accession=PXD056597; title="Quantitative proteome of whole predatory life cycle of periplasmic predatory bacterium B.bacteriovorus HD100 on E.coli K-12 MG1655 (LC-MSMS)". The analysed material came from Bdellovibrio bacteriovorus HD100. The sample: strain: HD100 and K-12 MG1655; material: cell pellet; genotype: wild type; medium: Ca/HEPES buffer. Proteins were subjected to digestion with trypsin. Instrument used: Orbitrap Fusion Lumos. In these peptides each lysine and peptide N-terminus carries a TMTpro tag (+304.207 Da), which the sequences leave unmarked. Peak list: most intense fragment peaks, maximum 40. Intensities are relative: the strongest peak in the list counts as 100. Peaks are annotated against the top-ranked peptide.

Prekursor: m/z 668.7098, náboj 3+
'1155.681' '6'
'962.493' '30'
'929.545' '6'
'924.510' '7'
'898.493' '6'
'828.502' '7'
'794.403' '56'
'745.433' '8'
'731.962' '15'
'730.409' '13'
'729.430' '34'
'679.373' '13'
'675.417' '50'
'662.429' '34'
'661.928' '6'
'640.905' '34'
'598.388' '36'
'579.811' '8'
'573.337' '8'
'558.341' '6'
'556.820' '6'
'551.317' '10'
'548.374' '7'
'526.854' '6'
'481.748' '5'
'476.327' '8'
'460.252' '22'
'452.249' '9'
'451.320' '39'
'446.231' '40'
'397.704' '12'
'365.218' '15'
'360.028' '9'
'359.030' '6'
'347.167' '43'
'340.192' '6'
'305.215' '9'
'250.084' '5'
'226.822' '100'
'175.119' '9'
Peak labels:
- 794.40: b4
- 451.32: y1
- 598.39: y2
- 729.43: y3
- 962.49: b6
- 365.22: y3^2+
- 679.37: b3
- 730.41: b4-64
- 551.32: b2
- 452.25: b1
- 305.22: whole tag
- 828.50: y4
- 898.49: b6-64
- 929.55: y5
Leading candidate: M(+15.99)VQDPAITVMFK - 0.99
Mass error: -0.3 ppm
Intensity explained: 38%
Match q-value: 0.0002
Source protein: Isoleucine--tRNA ligase (ileS, Q6MKX0)
Observed mass: 2003.108 Da